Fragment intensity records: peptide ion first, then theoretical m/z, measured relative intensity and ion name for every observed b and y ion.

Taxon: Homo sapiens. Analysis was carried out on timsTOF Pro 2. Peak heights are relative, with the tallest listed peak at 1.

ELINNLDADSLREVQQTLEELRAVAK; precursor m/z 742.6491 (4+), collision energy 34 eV
1. 218.150|0.033 y2
2. 243.134|0.389 b2
3. 388.255|0.300 y4
4. 544.357|0.292 y5
5. 565.332|0.422 y10^2
6. 584.304|0.322 b5
7. 657.441|0.341 y6
8. 742.373|0.407 b13^2
9. 742.925|1.000 y13^2
10. 883.452|0.170 b8
11. 915.526|0.182 y8
12. 998.479|0.211 b9
13. 1028.610|0.033 y9
14. 1043.069|0.396 y18^2
15. 1078.587|0.411 y19^2
16. 1091.553|0.193 b19^2
17. 1129.658|0.111 y10
18. 1136.101|0.182 y20^2
19. 1192.643|0.407 y21^2

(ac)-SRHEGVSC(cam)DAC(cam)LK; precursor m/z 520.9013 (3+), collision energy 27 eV
1. 305.141|1.000 b5^2
2. 398.191|0.961 b7^2
3. 423.210|0.436 b3
4. 491.265|0.506 y4
5. 552.253|0.737 b4
6. 606.292|0.179 y5
7. 609.274|0.763 b5
8. 651.254|0.897 b11^2
9. 708.342|0.570 b6
10. 766.322|0.468 y6
11. 795.374|0.468 b7
12. 853.354|0.205 y7

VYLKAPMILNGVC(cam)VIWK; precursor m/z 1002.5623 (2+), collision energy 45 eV
1. 263.139|0.823 b2
2. 376.223|0.392 b3
3. 504.318|0.662 b4
4. 575.355|0.938 b5
5. 705.375|0.539 y5
6. 803.448|0.554 b7
7. 916.532|0.454 b8
8. 975.508|0.723 y8
9. 1143.659|1.000 b10
10. 1429.769|0.277 y12
11. 1500.807|0.154 y13
12. 1628.901|0.069 y14

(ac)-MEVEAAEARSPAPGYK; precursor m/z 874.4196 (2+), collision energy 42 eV
1. 303.101|0.440 b2
2. 310.176|0.314 y2
3. 464.250|0.778 y4
4. 531.212|0.329 b4
5. 602.249|1.000 b5
6. 632.340|0.343 y6
7. 673.286|0.411 b6
8. 875.473|0.526 y8
9. 1075.553|0.213 y10
10. 1217.627|0.227 y12
11. 1284.589|0.343 b12
12. 1601.726|0.498 b15